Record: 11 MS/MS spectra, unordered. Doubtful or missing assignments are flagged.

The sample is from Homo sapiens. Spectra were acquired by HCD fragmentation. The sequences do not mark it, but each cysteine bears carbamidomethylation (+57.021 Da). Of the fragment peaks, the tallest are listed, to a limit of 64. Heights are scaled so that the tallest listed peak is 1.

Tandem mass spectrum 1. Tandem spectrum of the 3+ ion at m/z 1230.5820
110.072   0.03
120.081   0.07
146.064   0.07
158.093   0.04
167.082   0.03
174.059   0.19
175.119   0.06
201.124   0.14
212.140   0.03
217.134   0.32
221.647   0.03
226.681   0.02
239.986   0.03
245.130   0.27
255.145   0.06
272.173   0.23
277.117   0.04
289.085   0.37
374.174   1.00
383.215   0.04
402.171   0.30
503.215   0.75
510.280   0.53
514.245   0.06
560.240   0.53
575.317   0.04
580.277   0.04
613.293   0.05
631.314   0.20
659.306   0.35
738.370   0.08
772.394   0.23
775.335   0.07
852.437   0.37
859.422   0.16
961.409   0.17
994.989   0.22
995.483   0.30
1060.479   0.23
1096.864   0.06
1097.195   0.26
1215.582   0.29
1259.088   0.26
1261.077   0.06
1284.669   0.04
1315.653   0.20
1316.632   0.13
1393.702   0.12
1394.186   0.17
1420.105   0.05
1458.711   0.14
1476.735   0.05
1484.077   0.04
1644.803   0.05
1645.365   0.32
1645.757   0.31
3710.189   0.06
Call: [Acetyl]-MDIPFEEGVLSPSAADMRPEPPNSLDLNDTHPR (fairly high, 90%)
Molecular formula: C158H245N43O55S2 | Monoisotopic mass: 3688.7138 Da | Precursor mass error: +2.8 ppm | Bonds covered: 15 of 32 | Species: Homo sapiens | Order not fixed by the main ion series: P4-E6, P12-D16, M17-E20, P21-D26, L27-D29, T30-H31
Labelled peaks:
| m/z | ion |
|---|---|
| 175.119 | y1 |
| 272.173 | y2 |
| 510.280 | y4 |
| 852.437 | y7 |
| 738.370 | y13++ |
| 994.989 | y17++ |
| 1215.582 | y22++ |
| 1259.088 | y23++ |
| 1315.653 | y24++ |
| 1393.702 | y26++ |
| 1644.803 | y30++ |
| 1096.864 | y30+++ |
| 174.059 | b1 |
| 289.085 | b2 |
| 402.171 | b3 |
| 775.335 | b6 |
| 961.409 | b8 |
| 1060.479 | b9 |
| 158.093 | y1-NH3 |
| 255.145 | y2-NH3 |
| 1458.711 | y13-NH3 |
| 146.064 | a1 |
| 374.174 | a3 |
| 201.124 | LS internal |
| 217.134 | PF-CO internal |
| 245.130 | PF internal |
| 503.215 | PFEE internal |
| 514.245 | MRPE internal |
| 560.240 | PFEEG internal |
| 659.306 | PFEEGV internal |
| 110.072 | immonium H |
| 120.081 | immonium F |
| 995.483 | y17++ 13C |

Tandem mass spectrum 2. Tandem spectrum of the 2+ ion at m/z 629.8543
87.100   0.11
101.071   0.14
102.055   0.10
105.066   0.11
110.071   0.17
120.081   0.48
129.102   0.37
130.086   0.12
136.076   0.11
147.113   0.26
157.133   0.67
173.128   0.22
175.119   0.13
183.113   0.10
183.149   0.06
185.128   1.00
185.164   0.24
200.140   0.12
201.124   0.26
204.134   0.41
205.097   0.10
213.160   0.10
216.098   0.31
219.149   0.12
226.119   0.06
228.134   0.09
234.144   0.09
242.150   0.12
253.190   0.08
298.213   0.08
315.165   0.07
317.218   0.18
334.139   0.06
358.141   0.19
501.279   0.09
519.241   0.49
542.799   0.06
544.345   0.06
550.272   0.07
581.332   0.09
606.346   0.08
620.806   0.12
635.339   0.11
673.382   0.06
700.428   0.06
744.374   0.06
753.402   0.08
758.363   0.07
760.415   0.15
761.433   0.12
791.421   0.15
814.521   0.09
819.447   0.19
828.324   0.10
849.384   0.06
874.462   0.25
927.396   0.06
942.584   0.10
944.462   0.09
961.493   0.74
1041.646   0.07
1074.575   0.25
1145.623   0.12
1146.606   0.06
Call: IAISNSENLLGK (high, 99%)
Molecular formula: C54H95N15O19 | Monoisotopic mass: 1257.6929 Da | Precursor mass error: +0.9 ppm | Bonds covered: 10 of 11 | Species: Homo sapiens | Order not fixed by the main ion series: N8-L9
Labelled peaks:
| m/z | ion |
|---|---|
| 147.113 | y1 |
| 204.134 | y2 |
| 317.218 | y3 |
| 544.345 | y5 |
| 673.382 | y6 |
| 760.415 | y7 |
| 874.462 | y8 |
| 961.493 | y9 |
| 1074.575 | y10 |
| 1145.623 | y11 |
| 185.128 | b2 |
| 298.213 | b3 |
| 129.102 | y1-H2O |
| 130.086 | y1-NH3 |
| 944.462 | y9-NH3 |
| 157.133 | a2 |
| 173.128 | IS-CO internal |
| 183.113 | IS-H2O internal |
| 200.140 | NL-CO internal |
| 201.124 | IS internal |
| 228.134 | NL internal |
| 315.165 | ISN internal |
| 102.055 | immonium E |

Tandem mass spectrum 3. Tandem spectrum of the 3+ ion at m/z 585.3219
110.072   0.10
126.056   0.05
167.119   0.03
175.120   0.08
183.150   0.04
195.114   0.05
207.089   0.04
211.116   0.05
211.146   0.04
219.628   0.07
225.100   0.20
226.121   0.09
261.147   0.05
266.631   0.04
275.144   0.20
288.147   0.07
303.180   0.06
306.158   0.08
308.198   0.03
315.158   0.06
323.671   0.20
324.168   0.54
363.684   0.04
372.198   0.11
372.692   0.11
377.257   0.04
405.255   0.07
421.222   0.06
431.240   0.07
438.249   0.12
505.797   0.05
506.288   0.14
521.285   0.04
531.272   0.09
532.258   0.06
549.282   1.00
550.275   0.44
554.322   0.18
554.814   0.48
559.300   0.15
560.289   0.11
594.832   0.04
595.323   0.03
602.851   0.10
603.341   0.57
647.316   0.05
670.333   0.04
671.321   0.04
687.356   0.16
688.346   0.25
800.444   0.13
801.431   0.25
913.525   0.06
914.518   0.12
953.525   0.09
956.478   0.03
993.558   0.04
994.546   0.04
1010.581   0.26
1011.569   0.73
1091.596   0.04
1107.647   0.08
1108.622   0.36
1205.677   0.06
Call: HSVPQPPPLLQ[Deamidated]QQQR (fairly high, 85%); else HSVPQPPPLLQQ[Deamidated]QQR (very low, 15%)
The fragments leave the site open.
Molecular formula: C77H124N24O23 | Monoisotopic mass: 1752.9271 Da | Precursor mass error: +9.5 ppm | Bonds covered: 13 of 14 | Species: Homo sapiens | Order not fixed by the main ion series: H1-S2
Labelled peaks (best match):
| m/z | ion |
|---|---|
| 175.120 | y1 |
| 303.180 | y2 |
| 431.240 | y3 |
| 559.300 | y4 |
| 688.346 | y5 |
| 801.431 | y6 |
| 914.518 | y7 |
| 1011.569 | y8 |
| 506.288 | y8++ |
| 1108.622 | y9 |
| 554.814 | y9++ |
| 1205.677 | y10 |
| 603.341 | y10++ |
| 225.100 | b2 |
| 324.168 | b3 |
| 421.222 | b4 |
| 211.116 | b4++ |
| 549.282 | b5 |
| 275.144 | b5++ |
| 323.671 | b6++ |
| 372.198 | b7++ |
| 953.525 | b9 |
| 671.321 | y5-NH3 |
| 994.546 | y8-NH3 |
| 1091.596 | y9-NH3 |
| 594.832 | y10-NH3++ |
| 800.444 | y14-NH3++ |
| 207.089 | b2-H2O |
| 306.158 | b3-H2O |
| 531.272 | b5-H2O |
| 532.258 | b5-NH3 |
| 266.631 | b5-NH3++ |
| 315.158 | b6-NH3++ |
| 363.684 | b7-NH3++ |
| 521.285 | a5 |
| 167.119 | PP-CO internal |
| 183.150 | PL-CO internal |
| 195.114 | PP internal |
| 211.146 | PL internal |
| 226.121 | PQ internal |
| 308.198 | PPL internal |
| 405.255 | PPPL internal |
| 110.072 | immonium H |

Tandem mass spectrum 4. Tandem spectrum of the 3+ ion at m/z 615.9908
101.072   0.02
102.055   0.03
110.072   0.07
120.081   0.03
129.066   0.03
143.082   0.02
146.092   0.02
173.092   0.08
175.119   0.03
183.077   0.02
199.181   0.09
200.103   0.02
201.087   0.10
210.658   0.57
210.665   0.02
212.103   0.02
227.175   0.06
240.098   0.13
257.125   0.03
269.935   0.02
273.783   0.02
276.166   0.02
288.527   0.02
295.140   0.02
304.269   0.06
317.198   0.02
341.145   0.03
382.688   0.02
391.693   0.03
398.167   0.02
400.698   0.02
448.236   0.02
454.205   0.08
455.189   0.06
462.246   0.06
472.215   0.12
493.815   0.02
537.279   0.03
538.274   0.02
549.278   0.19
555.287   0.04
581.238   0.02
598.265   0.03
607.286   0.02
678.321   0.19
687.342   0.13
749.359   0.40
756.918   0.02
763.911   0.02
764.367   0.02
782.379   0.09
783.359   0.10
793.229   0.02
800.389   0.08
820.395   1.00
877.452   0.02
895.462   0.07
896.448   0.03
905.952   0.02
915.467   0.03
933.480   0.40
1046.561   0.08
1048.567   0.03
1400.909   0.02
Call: [Carbamyl]-ASGGREAKLLAAESWTR (high, 99%)
Molecular formula: C78H128N26O26 | Monoisotopic mass: 1844.9493 Da | Precursor mass error: +0.7 ppm | Bonds covered: 9 of 16 | Species: Homo sapiens | Order not fixed by the main ion series: A1-K8
Labelled peaks:
| m/z | ion |
|---|---|
| 175.119 | y1 |
| 276.166 | y2 |
| 462.246 | y3 |
| 549.278 | y4 |
| 678.321 | y5 |
| 749.359 | y6 |
| 820.395 | y7 |
| 933.480 | y8 |
| 1046.561 | y9 |
| 915.467 | y8-H2O |
| 756.918 | y13-H2O++ |
| 448.236 | b9-H2O++ |
| 143.082 | AA internal |
| 173.092 | EA-CO internal |
| 183.077 | EA-H2O internal |
| 199.181 | LL-CO internal |
| 201.087 | EA internal |
| 227.175 | LL internal |
| 102.055 | immonium E |

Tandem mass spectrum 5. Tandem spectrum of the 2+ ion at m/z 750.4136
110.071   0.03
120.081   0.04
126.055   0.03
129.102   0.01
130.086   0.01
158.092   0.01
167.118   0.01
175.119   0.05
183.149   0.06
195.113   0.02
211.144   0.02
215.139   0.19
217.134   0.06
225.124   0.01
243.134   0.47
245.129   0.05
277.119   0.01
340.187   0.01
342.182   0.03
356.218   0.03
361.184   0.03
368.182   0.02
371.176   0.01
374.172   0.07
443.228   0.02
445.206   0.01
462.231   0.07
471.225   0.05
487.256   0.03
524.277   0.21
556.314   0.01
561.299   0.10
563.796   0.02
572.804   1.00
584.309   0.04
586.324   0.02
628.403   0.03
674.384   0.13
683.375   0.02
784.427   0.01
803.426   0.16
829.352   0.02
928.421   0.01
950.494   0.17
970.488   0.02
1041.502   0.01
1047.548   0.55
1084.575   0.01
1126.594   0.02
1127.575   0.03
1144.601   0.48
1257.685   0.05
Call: IELPPFEIVTGER (high, 99%)
Molecular formula: C69H110N16O21 | Monoisotopic mass: 1498.8031 Da | Precursor mass error: +6.3 ppm | Bonds covered: 10 of 12 | Species: Homo sapiens | Order not fixed by the main ion series: I1-E2, G11-E12
Labelled peaks:
| m/z | ion |
|---|---|
| 175.119 | y1 |
| 361.184 | y3 |
| 462.231 | y4 |
| 561.299 | y5 |
| 674.384 | y6 |
| 803.426 | y7 |
| 950.494 | y8 |
| 1047.548 | y9 |
| 524.277 | y9++ |
| 1144.601 | y10 |
| 572.804 | y10++ |
| 1257.685 | y11 |
| 243.134 | b2 |
| 356.218 | b3 |
| 158.092 | y1-NH3 |
| 445.206 | y4-NH3 |
| 1126.594 | y10-H2O |
| 1127.575 | y10-NH3 |
| 563.796 | y10-H2O++ |
| 225.124 | b2-H2O |
| 215.139 | a2 |
| 167.118 | PP-CO internal |
| 183.149 | LP-CO internal |
| 195.113 | PP internal |
| 211.144 | LP internal |
| 217.134 | PF-CO internal |
| 245.129 | PF internal |
| 277.119 | FE internal |
| 340.187 | ELP internal |
| 342.182 | PPF internal |
| 374.172 | PFE internal |
| 471.225 | PPFE internal |
| 487.256 | PFEI internal |
| 584.309 | PPFEI internal |
| 586.324 | PFEIV internal |
| 683.375 | PPFEIV internal |
| 120.081 | immonium F |

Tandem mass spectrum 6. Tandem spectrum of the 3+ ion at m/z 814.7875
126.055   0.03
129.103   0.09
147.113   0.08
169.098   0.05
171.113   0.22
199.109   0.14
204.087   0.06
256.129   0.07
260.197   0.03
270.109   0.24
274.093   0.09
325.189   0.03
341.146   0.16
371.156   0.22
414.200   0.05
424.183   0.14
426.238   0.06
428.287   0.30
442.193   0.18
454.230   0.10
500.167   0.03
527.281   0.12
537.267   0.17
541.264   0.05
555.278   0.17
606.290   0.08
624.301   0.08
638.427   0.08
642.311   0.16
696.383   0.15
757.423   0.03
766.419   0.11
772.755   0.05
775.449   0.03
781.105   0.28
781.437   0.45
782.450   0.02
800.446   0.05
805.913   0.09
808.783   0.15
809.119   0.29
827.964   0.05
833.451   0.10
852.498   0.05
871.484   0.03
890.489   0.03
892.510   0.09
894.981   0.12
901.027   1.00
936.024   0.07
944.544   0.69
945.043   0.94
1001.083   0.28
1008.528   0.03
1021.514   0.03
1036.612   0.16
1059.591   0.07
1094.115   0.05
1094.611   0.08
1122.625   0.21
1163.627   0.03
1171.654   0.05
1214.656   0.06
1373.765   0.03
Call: TPGDALSPGGGLRPNGQTKPLPALK (fairly high, 90%)
Molecular formula: C107H180N32O33 | Monoisotopic mass: 2441.3391 Da | Precursor mass error: +0.7 ppm | Bonds covered: 12 of 24 | Species: Homo sapiens | Order not fixed by the main ion series: G9-K19, P20-L21, P22-A23
Labelled peaks:
| m/z | ion |
|---|---|
| 147.113 | y1 |
| 260.197 | y2 |
| 428.287 | y4 |
| 638.427 | y6 |
| 852.498 | y17++ |
| 901.027 | y18++ |
| 944.544 | y19++ |
| 1001.083 | y20++ |
| 1036.612 | y21++ |
| 1094.115 | y22++ |
| 1122.625 | y23++ |
| 781.105 | y24+++ |
| 199.109 | b2 |
| 256.129 | b3 |
| 371.156 | b4 |
| 442.193 | b5 |
| 555.278 | b6 |
| 642.311 | b7 |
| 129.103 | y1-H2O |
| 892.510 | y18-NH3++ |
| 936.024 | y19-NH3++ |
| 424.183 | b5-H2O |
| 537.267 | b6-H2O |
| 624.301 | b7-H2O |
| 171.113 | a2 |
| 414.200 | a5 |
| 527.281 | a6 |
| 808.783 | precursor-H2O+++ |
| 809.119 | precursor-NH3+++ |
| 169.098 | PA internal |
| 270.109 | PGD internal |
| 341.146 | PGDA internal |
| 454.230 | PGDAL internal |
| 541.264 | PGDALS internal |
| 781.437 | y24+++ 13C |
| 945.043 | y19++ 13C |
| 1094.611 | y22++ 13C |

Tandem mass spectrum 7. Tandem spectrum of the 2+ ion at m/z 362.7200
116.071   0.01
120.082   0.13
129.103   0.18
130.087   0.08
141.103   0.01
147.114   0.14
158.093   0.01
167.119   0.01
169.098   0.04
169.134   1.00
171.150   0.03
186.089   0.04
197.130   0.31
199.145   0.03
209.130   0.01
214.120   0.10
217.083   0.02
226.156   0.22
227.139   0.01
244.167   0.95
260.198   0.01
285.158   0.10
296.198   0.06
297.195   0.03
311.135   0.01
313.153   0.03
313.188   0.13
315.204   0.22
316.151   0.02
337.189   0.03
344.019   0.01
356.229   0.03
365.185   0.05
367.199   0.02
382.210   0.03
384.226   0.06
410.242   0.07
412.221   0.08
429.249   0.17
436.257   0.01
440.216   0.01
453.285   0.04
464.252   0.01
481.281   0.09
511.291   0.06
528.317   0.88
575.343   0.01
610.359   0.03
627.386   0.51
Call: PVVNAPK (fairly high, 90%)
Molecular formula: C33H57N9O9 | Monoisotopic mass: 723.4279 Da | Precursor mass error: -3.4 ppm | Bonds covered: 6 of 6 | Species: Homo sapiens | Order not fixed by the main ion series: none
Labelled peaks:
| m/z | ion |
|---|---|
| 147.114 | y1 |
| 244.167 | y2 |
| 315.204 | y3 |
| 429.249 | y4 |
| 528.317 | y5 |
| 627.386 | y6 |
| 197.130 | b2 |
| 296.198 | b3 |
| 410.242 | b4 |
| 481.281 | b5 |
| 129.103 | y1-H2O |
| 130.087 | y1-NH3 |
| 226.156 | y2-H2O |
| 227.139 | y2-NH3 |
| 297.195 | y3-H2O |
| 412.221 | y4-NH3 |
| 511.291 | y5-NH3 |
| 610.359 | y6-NH3 |
| 464.252 | b5-NH3 |
| 169.134 | a2 |
| 453.285 | a5 |
| 141.103 | AP-CO internal |
| 158.093 | NA-CO internal |
| 169.098 | AP internal |
| 171.150 | VV-CO internal |
| 186.089 | NA internal |
| 199.145 | VV internal |
| 214.120 | VN internal |
| 285.158 | VNA internal |
| 313.188 | VVN internal |
| 382.210 | VNAP internal |
| 384.226 | VVNA internal |

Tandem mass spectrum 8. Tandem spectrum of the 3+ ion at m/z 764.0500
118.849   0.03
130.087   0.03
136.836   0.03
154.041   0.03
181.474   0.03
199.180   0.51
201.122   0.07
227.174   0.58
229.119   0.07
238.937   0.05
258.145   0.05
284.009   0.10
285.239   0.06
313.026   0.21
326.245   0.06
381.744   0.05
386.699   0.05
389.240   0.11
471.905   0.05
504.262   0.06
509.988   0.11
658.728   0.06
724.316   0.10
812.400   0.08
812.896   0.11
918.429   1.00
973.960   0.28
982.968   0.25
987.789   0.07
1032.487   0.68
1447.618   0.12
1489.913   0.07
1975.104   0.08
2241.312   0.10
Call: ILVEPDTDEQRDYVIDLEK (fairly high, 90%)
Molecular formula: C100H160N24O37 | Monoisotopic mass: 2289.1376 Da | Precursor mass error: -4.1 ppm | Bonds covered: 6 of 18 | Species: Homo sapiens | Order not fixed by the main ion series: P5-D6, T7-I15, L17-K19
Labelled peaks:
| m/z | ion |
|---|---|
| 389.240 | y3 |
| 504.262 | y4 |
| 812.400 | y13++ |
| 918.429 | y15++ |
| 982.968 | y16++ |
| 1032.487 | y17++ |
| 227.174 | b2 |
| 326.245 | b3 |
| 130.087 | y1-NH3 |
| 258.145 | y2-H2O |
| 973.960 | y16-H2O++ |
| 199.180 | a2 |
| 201.122 | VE-CO internal |
| 229.119 | VE internal |
| 812.896 | y13++ 13C |

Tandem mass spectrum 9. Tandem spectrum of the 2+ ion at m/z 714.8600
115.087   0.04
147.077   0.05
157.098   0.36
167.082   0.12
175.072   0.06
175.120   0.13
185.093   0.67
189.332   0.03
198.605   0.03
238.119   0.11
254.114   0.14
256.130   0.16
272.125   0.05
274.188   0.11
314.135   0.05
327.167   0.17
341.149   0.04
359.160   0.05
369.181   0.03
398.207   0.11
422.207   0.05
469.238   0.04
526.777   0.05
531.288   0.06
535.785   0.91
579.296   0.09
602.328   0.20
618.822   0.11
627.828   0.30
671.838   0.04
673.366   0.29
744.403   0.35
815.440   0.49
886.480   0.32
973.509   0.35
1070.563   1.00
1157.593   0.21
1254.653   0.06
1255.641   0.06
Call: SSPSPSAAAAAQEVR (high, 99%)
Molecular formula: C58H97N19O23 | Monoisotopic mass: 1427.7005 Da | Precursor mass error: +3.5 ppm | Bonds covered: 12 of 14 | Species: Homo sapiens | Order not fixed by the main ion series: Q12-E13
Labelled peaks:
| m/z | ion |
|---|---|
| 175.120 | y1 |
| 274.188 | y2 |
| 531.288 | y4 |
| 602.328 | y5 |
| 673.366 | y6 |
| 744.403 | y7 |
| 815.440 | y8 |
| 886.480 | y9 |
| 973.509 | y10 |
| 1070.563 | y11 |
| 535.785 | y11++ |
| 1157.593 | y12 |
| 579.296 | y12++ |
| 1254.653 | y13 |
| 627.828 | y13++ |
| 175.072 | b2 |
| 272.125 | b3 |
| 359.160 | b4 |
| 526.777 | y11-H2O++ |
| 618.822 | y13-H2O++ |
| 254.114 | b3-H2O |
| 341.149 | b4-H2O |
| 147.077 | a2 |
| 157.098 | SP-CO internal |
| 167.082 | SP-H2O internal |
| 185.093 | SP internal |
| 238.119 | PSA-H2O internal |
| 256.130 | PSA internal |
| 327.167 | PSAA internal |
| 369.181 | SPSP internal |
| 398.207 | PSAAA internal |

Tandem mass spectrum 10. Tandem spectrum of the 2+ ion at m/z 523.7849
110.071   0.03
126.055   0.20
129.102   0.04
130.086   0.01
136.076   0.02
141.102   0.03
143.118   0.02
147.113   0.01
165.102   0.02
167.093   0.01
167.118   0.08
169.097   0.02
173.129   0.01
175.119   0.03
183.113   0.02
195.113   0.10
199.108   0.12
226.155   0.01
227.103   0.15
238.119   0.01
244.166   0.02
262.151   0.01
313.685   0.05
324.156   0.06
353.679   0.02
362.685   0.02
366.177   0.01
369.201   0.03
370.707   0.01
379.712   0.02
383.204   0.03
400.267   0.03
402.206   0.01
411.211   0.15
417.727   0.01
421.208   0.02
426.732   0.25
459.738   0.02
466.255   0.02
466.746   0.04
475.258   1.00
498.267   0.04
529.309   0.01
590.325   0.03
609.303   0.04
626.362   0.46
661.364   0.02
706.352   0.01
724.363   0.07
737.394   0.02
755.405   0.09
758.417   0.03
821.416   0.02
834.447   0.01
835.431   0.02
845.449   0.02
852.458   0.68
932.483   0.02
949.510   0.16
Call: PPPEPERPK (high, 99%)
Molecular formula: C47H75N13O14 | Monoisotopic mass: 1045.5556 Da | Precursor mass error: -0.4 ppm | Bonds covered: 8 of 8 | Species: Homo sapiens | Order not fixed by the main ion series: none
Labelled peaks:
| m/z | ion |
|---|---|
| 147.113 | y1 |
| 244.166 | y2 |
| 400.267 | y3 |
| 529.309 | y4 |
| 626.362 | y5 |
| 313.685 | y5++ |
| 755.405 | y6 |
| 852.458 | y7 |
| 426.732 | y7++ |
| 949.510 | y8 |
| 475.258 | y8++ |
| 195.113 | b2 |
| 421.208 | b4 |
| 402.206 | b7++ |
| 129.102 | y1-H2O |
| 130.086 | y1-NH3 |
| 226.155 | y2-H2O |
| 737.394 | y6-H2O |
| 369.201 | y6-H2O++ |
| 834.447 | y7-H2O |
| 835.431 | y7-NH3 |
| 417.727 | y7-H2O++ |
| 932.483 | y8-NH3 |
| 466.255 | y8-H2O++ |
| 466.746 | y8-NH3++ |
| 167.118 | a2 |
| 199.108 | PE-CO internal |
| 227.103 | PE internal |
| 324.156 | PPE internal |
| 383.204 | PER internal |
| 609.303 | PEPER internal |
| 706.352 | PPEPER internal |

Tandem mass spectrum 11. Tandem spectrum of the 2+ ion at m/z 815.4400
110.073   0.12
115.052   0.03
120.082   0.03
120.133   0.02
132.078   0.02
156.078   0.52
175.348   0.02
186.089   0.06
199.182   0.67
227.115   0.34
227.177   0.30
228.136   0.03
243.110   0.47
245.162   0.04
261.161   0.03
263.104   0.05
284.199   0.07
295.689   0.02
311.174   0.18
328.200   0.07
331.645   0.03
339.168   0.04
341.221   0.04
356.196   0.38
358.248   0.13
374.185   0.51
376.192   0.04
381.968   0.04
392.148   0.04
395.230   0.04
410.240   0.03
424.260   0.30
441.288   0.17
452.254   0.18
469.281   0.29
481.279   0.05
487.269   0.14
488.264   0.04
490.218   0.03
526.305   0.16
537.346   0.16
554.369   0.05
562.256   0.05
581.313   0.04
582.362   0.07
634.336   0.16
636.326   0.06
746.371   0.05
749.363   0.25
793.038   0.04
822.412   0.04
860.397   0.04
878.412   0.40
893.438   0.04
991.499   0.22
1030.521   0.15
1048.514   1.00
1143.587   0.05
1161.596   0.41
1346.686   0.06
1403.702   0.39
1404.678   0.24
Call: LLGGQIGLEDFIFAH (low, 50%); else LLGGQLGLEDFIFAH (low, 50%)
Leucine and isoleucine cannot be told apart here.
Labelled peaks (best match):
| m/z | ion |
|---|---|
| 156.078 | y1 |
| 227.115 | y2 |
| 374.185 | y3 |
| 487.269 | y4 |
| 634.336 | y5 |
| 749.363 | y6 |
| 878.412 | y7 |
| 991.499 | y8 |
| 1048.514 | y9 |
| 1161.596 | y10 |
| 581.313 | y10++ |
| 1346.686 | y12 |
| 1403.702 | y13 |
| 227.177 | b2 |
| 284.199 | b3 |
| 341.221 | b4 |
| 469.281 | b5 |
| 582.362 | b6 |
| 860.397 | y7-H2O |
| 1030.521 | y9-H2O |
| 1143.587 | y10-H2O |
| 636.326 | y11-H2O++ |
| 452.254 | b5-NH3 |
| 199.182 | a2 |
| 441.288 | a5 |
| 554.369 | a6 |
| 115.052 | GG internal |
| 186.089 | GQ internal |
| 228.136 | LGG internal |
| 243.110 | GGQ internal |
| 261.161 | FI internal |
| 263.104 | DF internal |
| 356.196 | LGGQ internal |
| 376.192 | DFI internal |
| 392.148 | EDF internal |
| 110.073 | immonium H |
| 120.082 | immonium F |